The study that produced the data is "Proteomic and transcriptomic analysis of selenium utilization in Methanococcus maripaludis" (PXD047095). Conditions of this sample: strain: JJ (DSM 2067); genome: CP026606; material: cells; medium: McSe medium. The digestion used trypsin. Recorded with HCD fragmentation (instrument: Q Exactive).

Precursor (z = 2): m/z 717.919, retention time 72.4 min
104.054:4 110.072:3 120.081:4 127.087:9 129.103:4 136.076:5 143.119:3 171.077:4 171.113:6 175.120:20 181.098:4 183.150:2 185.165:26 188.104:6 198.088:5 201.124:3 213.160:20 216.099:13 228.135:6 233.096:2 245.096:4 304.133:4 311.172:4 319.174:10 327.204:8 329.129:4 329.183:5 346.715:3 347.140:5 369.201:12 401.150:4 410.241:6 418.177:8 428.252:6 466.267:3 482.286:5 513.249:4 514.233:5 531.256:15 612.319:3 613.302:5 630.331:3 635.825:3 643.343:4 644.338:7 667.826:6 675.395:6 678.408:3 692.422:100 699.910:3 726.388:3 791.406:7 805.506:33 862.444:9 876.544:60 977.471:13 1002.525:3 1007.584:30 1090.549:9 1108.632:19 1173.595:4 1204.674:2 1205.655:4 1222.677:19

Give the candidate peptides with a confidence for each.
{"VLNTMALPIIGHR": "99%"}

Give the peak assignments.
immonium M at 104.054, immonium H at 110.072, internal IG-CO at 143.119, internal IG at 171.113, y_1 at 175.120, a_2 at 185.165, internal NT-CO at 188.104, internal NT-H2O at 198.088, b_2 at 213.160, internal NT at 216.099, internal LN at 228.135, internal TM at 233.096, internal TMA at 304.133, internal LNT-H2O at 311.172, b_3 at 327.204, internal NTM-H2O at 329.129, internal LNT at 329.183, y_6^2+ at 346.715, internal NTM at 347.140, y_3 at 369.201, b_4-H2O at 410.241, internal NTMA at 418.177, b_4 at 428.252, y_4 at 482.286, b_6-H2O at 612.319, b_6-NH3 at 613.302, b_6 at 630.331, y_6-NH3 at 675.395, y_6 at 692.422, b_7-NH3 at 726.388, y_7 at 805.506, y_8 at 876.544, y_9 at 1007.584, y_10 at 1108.632, y_11-H2O at 1204.674, y_11-NH3 at 1205.655, y_11 at 1222.677

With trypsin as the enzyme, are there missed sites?
Zero missed sites.

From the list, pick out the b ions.
b2, b3, b4 and b6.